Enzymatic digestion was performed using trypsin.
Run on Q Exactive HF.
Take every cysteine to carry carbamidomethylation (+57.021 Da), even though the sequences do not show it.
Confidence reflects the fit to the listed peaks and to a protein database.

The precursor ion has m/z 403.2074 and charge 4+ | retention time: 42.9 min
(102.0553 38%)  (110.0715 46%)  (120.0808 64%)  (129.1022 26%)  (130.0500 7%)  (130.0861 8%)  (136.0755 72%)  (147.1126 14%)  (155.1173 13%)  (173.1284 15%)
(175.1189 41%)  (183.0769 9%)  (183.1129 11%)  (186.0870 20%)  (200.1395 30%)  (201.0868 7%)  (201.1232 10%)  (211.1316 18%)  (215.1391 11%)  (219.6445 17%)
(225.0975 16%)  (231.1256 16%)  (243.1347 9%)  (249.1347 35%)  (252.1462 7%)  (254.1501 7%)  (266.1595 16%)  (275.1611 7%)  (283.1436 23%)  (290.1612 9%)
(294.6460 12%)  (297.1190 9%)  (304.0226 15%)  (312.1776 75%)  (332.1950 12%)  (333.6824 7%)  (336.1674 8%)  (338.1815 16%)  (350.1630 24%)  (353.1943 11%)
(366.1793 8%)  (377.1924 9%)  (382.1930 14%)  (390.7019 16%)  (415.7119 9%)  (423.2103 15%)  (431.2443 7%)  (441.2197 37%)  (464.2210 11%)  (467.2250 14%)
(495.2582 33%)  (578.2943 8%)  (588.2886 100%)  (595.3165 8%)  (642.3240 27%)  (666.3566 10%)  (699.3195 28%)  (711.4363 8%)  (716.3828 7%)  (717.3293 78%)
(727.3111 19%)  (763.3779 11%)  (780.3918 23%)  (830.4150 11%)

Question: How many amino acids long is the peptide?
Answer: Residue count: 13.

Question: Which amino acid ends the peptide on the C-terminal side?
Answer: The residue is lysine (K).

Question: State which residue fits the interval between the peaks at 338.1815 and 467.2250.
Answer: With a residue mass of 129.0426, glutamate (E) matches the gap of 129.0435.

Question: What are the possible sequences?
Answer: HSLEANIEFEHRK [near certain]

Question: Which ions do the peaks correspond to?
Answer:
m/z 147.11: y1+ +K
m/z 716.38: y5+
m/z 225.10: b2+ +HS
m/z 338.18: b3+ +L
m/z 467.23: b4+ +E
m/z 129.10: y1-H2O+
m/z 130.09: y1-NH3+
m/z 102.06: imm(E)
m/z 110.07: imm(H)
m/z 120.08: imm(F)

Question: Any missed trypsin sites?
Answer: 1 skipped, after R12.